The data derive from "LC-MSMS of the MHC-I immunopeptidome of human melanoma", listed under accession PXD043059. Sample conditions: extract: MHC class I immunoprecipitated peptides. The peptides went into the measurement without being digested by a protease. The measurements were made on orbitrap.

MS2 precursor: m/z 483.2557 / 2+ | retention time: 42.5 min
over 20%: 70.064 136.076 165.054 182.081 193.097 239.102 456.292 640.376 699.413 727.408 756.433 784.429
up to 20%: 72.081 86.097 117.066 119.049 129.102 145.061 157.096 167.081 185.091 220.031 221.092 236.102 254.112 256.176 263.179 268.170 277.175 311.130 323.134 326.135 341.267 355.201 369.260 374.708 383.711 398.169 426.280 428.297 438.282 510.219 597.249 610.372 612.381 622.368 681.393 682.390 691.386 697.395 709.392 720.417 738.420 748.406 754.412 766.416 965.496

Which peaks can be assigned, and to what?
imm. P: 70.064
imm. V: 72.081
imm. L/I: 86.097
SG-CO internal: 117.066
imm. Y: 136.076
SG internal: 145.061
SP-CO internal: 157.096
SP-H2O internal: 167.081
y1: 182.081
SP internal: 185.091
y2-H2O: 221.092
y2: 239.102
b2: 256.176
b5-H2O 2+: 268.170
b5 2+: 277.175
y3: 326.135
a3: 341.267
b7-H2O 2+: 355.201
b3: 369.260
b8-H2O 2+: 383.711
a4: 428.297
b4-H2O: 438.282
b4: 456.292
y5: 510.219
y6: 597.249
a6: 612.381
b6-H2O: 622.368
b6: 640.376
a7: 699.413
b7-H2O: 709.392
b7: 727.408
a8: 756.433
b8-H2O: 766.416
b8: 784.429

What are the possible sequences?
RVISPSSGY (firm, 99%)

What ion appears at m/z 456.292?
The peak at m/z 456.292 is assigned to b4, which represents the first 4 residues (RVIS), charge 1+.

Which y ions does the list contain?
y1, y2, y3, y5 and y6.

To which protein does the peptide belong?
NHS-like protein 1 (NHSL1, Q5SYE7), residues 848 to 856.

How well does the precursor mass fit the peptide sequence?
Using the theoretical m/z of 483.2562, one obtains an error of -1.0 ppm.